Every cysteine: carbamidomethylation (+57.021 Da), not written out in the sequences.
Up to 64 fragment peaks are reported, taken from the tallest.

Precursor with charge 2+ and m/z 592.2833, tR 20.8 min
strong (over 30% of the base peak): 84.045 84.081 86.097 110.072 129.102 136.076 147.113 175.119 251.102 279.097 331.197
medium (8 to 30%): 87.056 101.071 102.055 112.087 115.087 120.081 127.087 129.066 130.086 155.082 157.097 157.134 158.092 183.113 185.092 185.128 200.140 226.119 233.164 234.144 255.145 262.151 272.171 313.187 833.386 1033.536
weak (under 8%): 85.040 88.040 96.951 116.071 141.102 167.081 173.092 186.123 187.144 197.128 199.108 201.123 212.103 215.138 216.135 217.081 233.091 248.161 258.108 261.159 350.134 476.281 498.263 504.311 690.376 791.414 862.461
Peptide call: DYATDAAGK[Carbamyl]TK - weak, 60% or another sequence or form - weak, 40%
Observed mass: 1182.552 Da
Fragment ions: 251.102 = a2 | 129.102 = y1-H2O | 136.076 = immonium Y | 84.081 = immonium K-NH3 | 147.113 = y1 | 279.097 = b2 | 130.086 = y1-NH3 | 248.161 = y2 | 88.040 = a1 | 258.108 = internal DAA | 476.281 = y4 | 350.134 = b3

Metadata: Protease: trypsin. How were the ions fragmented? By HCD.